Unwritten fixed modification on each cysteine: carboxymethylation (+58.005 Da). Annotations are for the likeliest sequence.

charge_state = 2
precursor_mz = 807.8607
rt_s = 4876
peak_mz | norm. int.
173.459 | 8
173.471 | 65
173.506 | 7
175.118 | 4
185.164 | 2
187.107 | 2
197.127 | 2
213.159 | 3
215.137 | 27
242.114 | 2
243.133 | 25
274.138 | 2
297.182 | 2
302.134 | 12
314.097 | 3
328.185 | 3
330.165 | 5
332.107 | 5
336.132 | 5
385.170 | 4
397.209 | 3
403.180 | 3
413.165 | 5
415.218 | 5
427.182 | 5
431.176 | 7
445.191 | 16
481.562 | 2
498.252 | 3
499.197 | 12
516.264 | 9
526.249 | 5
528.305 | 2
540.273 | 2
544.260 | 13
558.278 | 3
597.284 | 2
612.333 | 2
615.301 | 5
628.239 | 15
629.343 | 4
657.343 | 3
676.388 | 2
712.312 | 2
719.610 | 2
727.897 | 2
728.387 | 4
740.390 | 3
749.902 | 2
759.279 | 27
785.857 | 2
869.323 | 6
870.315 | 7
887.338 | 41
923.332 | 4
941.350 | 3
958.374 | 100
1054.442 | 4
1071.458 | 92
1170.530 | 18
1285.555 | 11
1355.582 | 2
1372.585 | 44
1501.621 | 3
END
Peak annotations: y1 = 175.12 | int(VL-CO) = 185.16 | int(VL) = 213.16 | a2 = 215.14 | b2 = 243.13 | int(SDV) = 302.13 | int(ESD-H2O) = 314.10 | int(DVL) = 328.19 | b3 = 330.17 | int(ESD) = 332.11 | y2 = 336.13 | int(SDVL) = 415.22 | b4-H2O = 427.18 | int(ESDV) = 431.18 | b4 = 445.19 | y3 = 499.20 | a5 = 516.26 | b5-H2O = 526.25 | b5 = 544.26 | y4 = 628.24 | b6 = 657.34 | b7 = 728.39 | y5 = 759.28 | y6-H2O = 869.32 | y6-NH3 = 870.32 | y6 = 887.34 | y7-NH3 = 941.35 | y7 = 958.37 | y8-NH3 = 1054.44 | y8 = 1071.46 | y9 = 1170.53 | y10 = 1285.56 | y11 = 1372.59 | y12 = 1501.62
Suggested sequence: LESDVLAQMEYCR
Est. probability: 99%
Mods: only the fixed ones
Explained intensity: 78%
Bond coverage: 12 of 12

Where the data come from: The material is from Sus scrofa. The sample: material: vocal fold; treatment: decellularized. Proteins were cut into peptides with trypsin. MS instrument: Orbitrap Fusion.